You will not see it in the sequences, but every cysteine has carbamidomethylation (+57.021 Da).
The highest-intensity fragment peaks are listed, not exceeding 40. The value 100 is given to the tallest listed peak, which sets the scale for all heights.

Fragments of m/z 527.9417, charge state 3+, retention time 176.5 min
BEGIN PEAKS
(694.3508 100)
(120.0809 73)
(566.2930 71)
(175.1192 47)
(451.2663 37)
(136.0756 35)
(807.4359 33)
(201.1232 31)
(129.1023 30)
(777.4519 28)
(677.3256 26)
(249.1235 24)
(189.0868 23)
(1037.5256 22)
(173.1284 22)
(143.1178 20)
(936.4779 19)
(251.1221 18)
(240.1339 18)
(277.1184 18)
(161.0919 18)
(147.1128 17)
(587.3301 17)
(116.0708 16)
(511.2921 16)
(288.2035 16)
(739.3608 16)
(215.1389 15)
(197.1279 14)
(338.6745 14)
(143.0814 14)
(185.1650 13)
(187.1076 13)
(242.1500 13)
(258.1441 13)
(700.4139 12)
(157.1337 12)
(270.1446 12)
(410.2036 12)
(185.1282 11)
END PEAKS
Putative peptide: STVGTVTEIQDYLR
Probability correct: 99%
PTMs: none
Precursor error: -0.8 ppm
Peaks accounted for: 136.0756 = imm. Y | 161.0919 = a2 | 173.1284 = internal TV-28 | 175.1192 = y1 | 189.0868 = b2 | 201.1232 = internal TV | 240.1339 = internal TVG-18 | 242.1500 = internal IQ | 258.1441 = internal TVG | 270.1446 = b3-18 | 288.2035 = y2 | 338.6745 = y5-18(2+) | 451.2663 = y3 | 566.2930 = y4 | 677.3256 = y5-17 | 694.3508 = y5 | 807.4359 = y6 | 936.4779 = y7 | 1037.5256 = y8

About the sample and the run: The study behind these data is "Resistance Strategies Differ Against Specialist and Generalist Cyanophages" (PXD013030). Recorded for this sample: organism: Synechococcus; treatment: cyanophage infection. Cleavage enzyme: trypsin. The mass spectrometer used was Q Exactive, with HCD as the fragmentation method.